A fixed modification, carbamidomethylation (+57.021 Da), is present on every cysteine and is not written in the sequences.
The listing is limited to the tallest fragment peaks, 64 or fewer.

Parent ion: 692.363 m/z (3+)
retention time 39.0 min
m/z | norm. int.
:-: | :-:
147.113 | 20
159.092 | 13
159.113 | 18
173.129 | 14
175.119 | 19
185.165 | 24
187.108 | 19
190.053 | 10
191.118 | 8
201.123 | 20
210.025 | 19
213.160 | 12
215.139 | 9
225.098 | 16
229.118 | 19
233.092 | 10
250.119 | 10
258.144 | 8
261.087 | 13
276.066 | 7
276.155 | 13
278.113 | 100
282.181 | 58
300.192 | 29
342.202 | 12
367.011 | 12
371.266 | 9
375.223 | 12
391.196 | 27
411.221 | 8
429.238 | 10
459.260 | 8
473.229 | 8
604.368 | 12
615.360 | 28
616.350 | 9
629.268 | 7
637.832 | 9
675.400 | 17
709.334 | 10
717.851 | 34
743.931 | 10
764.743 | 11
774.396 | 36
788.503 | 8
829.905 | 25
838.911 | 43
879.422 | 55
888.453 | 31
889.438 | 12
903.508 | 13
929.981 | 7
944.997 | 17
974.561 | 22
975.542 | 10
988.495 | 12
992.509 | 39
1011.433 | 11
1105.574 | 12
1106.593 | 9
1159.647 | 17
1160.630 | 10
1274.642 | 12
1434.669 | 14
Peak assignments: 147.113 y1, 276.155 y2, 375.223 y3, 604.368 y5, 675.400 y6, 903.508 y8, 974.561 y9, 1159.647 y11, 1274.642 y12, 637.832 y12 2+, 1434.669 y13, 717.851 y13 2+, 774.396 y14 2+, 838.911 y15 2+, 888.453 y16 2+, 944.997 y17 2+, 988.495 y18 2+, 187.108 b2, 300.192 b3, 258.144 y2-H2O, 709.334 y13-NH3 2+, 829.905 y15-H2O 2+, 282.181 b3-H2O, 159.113 a2, 173.129 int. SL-CO, 185.165 int. LV-CO, 201.123 int. SL, 213.160 int. LV, 229.118 int. VE, 276.066 int. CD, 342.202 int. LVE
Sequence: VSLVELCDGQADLATKVEK
Probability: 99%
PTMs: only the fixed ones
Theoretical neutral mass: 2074.0616 Da
Backbone bonds with an ion: 15 of 18
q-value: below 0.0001
Neutral mass: 2074.067 Da

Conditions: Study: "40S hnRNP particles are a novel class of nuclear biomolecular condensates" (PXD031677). Sample: Homo sapiens. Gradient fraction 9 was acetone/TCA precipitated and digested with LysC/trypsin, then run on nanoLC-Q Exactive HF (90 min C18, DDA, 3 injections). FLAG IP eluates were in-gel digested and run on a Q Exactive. The peptides result from digestion with trypsin.